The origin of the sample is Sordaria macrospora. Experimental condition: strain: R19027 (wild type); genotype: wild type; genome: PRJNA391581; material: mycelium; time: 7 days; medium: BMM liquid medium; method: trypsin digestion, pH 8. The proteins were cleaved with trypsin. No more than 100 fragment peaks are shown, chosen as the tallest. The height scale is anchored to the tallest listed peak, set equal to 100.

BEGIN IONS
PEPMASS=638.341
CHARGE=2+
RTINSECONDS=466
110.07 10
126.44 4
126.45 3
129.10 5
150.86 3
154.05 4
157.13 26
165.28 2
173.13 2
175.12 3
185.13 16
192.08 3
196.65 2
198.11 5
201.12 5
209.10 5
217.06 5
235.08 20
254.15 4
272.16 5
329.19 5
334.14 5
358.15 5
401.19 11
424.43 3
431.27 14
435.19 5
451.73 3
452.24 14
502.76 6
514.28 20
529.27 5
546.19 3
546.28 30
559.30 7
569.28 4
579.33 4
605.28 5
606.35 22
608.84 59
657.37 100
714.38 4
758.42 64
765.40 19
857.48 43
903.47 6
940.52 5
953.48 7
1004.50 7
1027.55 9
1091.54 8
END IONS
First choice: ALSM(+15.99)VTPEQRK, secure
Modified residues: oxidation on M4; Protein's organism: Sordaria macrospora; Precursor neutral mass: 1274.667 Da
Peak labels: 129.10 = y1-H2O; 157.13 = a2; 173.13 = int. LS-CO; 185.13 = b2; 201.12 = int. LS; 217.06 = int. SM(+15.99)-H2O; 235.08 = int. SM(+15.99); 254.15 = b3-H2O; 272.16 = b3; 329.19 = y5²⁺; 334.14 = int. SM(+15.99)V; 401.19 = b4-H2O; 431.27 = y3; 435.19 = int. SM(+15.99)VT; 502.76 = y8²⁺; 514.28 = y9-CH4SO²⁺; 546.28 = y9²⁺; 657.37 = y5; 758.42 = y6; 857.48 = y7; 940.52 = y8-CH4SO; 1027.55 = y9-CH4SO; 1091.54 = y9